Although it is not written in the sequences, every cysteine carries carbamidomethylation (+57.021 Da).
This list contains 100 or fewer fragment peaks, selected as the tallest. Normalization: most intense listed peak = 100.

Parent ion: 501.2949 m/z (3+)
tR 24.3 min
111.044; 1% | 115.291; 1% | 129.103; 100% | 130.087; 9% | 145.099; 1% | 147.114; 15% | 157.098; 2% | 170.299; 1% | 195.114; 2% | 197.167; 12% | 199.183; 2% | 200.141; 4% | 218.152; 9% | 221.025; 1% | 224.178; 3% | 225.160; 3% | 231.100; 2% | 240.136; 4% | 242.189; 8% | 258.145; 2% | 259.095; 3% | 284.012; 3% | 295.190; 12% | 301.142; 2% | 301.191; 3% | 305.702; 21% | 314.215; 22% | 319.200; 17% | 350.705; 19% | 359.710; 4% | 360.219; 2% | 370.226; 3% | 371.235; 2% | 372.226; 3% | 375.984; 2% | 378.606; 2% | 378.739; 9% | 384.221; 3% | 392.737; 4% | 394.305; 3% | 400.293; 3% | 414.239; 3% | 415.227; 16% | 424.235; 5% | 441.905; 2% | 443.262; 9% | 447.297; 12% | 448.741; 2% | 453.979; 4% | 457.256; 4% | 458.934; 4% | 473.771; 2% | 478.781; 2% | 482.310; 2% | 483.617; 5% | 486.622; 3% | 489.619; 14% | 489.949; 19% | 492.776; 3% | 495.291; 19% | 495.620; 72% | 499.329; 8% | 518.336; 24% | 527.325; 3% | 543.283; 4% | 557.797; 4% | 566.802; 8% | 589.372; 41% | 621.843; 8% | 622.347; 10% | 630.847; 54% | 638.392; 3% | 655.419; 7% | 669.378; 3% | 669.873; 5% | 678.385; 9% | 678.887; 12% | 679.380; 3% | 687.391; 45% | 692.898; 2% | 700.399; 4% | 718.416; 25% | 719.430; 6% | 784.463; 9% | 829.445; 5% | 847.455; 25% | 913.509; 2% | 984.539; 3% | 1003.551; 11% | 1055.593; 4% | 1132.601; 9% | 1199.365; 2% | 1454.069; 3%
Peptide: KIKEGVEEAAKTAK
Confidence in the match: firm
Mods: none | Monoisotopic mass: 1500.8512 Da | Explained intensity: 80% | Precursor neutral mass: 1500.863 Da | Residues the ladder does not order: none
What each peak is: 147.114 = y(1) +K, 218.152 = y(2) +A, 319.200 = y(3) +T, 447.297 = y(4) +K, 518.336 = y(5) +A, 589.372 = y(6) +A, 295.190 = y(6)^2, 718.416 = y(7) +E, 359.710 = y(7)^2, 847.455 = y(8) +E, 424.235 = y(8)^2, 473.771 = y(9)^2 +V, 1003.551 = y(10) +G, 1132.601 = y(11) +E, 566.802 = y(11)^2, 630.847 = y(12)^2 +K, 687.391 = y(13)^2 +I, 242.189 = b(2) +KI, 499.329 = b(4) +KE, 655.419 = b(6) +GV, 784.463 = b(7) +E, 392.737 = b(7)^2, 913.509 = b(8) +E, 457.256 = b(8)^2, 984.539 = b(9) +A, 492.776 = b(9)^2, 1055.593 = b(10) +A, 678.385 = b(13)^2 +KTA, 129.103 = y(1)-18, 130.087 = y(1)-17, 200.141 = y(2)-18, 301.191 = y(3)-18, 700.399 = y(7)-18, 350.705 = y(7)-18^2, 829.445 = y(8)-18, 415.227 = y(8)-18^2, 557.797 = y(11)-18^2, 621.843 = y(12)-18^2, 224.178 = b(2)-18, 225.160 = b(2)-17, 638.392 = b(6)-17, 384.221 = b(7)-17^2, 448.741 = b(8)-17^2, 669.378 = b(13)-18^2, 669.873 = b(13)-17^2, 495.291 = parent-18^3, 495.620 = parent-17^3, 157.098 = int(GV), 231.100 = int(EE-28), 240.136 = int(KE-18), 258.145 = int(KE), 259.095 = int(EE), 371.235 = int(IKE), 372.226 = int(AAKT), 414.239 = int(KEGV), 622.347 = y(12)-18^2 isotope, 678.887 = b(13)^2 isotope

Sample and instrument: The biological source of the sample is Homo sapiens. enzyme=trypsin. Fragmentation by HCD.